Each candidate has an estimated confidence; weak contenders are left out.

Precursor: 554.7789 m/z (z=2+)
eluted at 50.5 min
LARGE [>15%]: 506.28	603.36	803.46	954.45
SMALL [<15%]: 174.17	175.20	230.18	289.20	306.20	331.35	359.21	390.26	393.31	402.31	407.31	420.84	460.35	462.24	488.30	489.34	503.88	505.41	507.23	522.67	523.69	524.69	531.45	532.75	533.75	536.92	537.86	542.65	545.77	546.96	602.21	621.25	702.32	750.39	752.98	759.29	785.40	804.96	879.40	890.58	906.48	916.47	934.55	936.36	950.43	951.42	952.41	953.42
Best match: [TMT6plex]-EEDVTMR - 0.99
PTMs: a TMT 6/10/11-plex tag on the N-terminus
Formula: C42[13C]4H78N11[15N]O17S
Theoretical neutral mass: 1107.5433 Da
Bond coverage: 6 of 6
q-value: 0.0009
Source protein: DNA polymerase phi (PAPYR_5822, A0ABQ8UJM9)
Residues: 392-398
Measured neutral mass: 1107.543 Da
Stretches of unproven order: none
Annotation: [(175.20, "y1"), (289.20, "y2-NH3"), (306.20, "y2"), (331.35, "a1"), (359.21, "b1"), (390.26, "y3-NH3"), (407.31, "y3"), (488.30, "b2"), (506.28, "y4"), (507.23, "y4 13C"), (545.77, "prec-H2O²⁺"), (603.36, "b3"), (621.25, "y5"), (702.32, "b4"), (750.39, "y6"), (785.40, "b5-H2O"), (803.46, "b5"), (906.48, "a6"), (916.47, "b6-H2O"), (934.55, "b6")]

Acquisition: Sampled organism(s): Paratrimastix pyriformis. Recorded for this sample: material: cells; tmt channels: differential centrifugation subcellular fractions (LOPIT). For digestion, trypsin was used. The fragmentation method was CID, and the measurements were made on Orbitrap Fusion. Fragment m/z values are accurate only to about 0.5.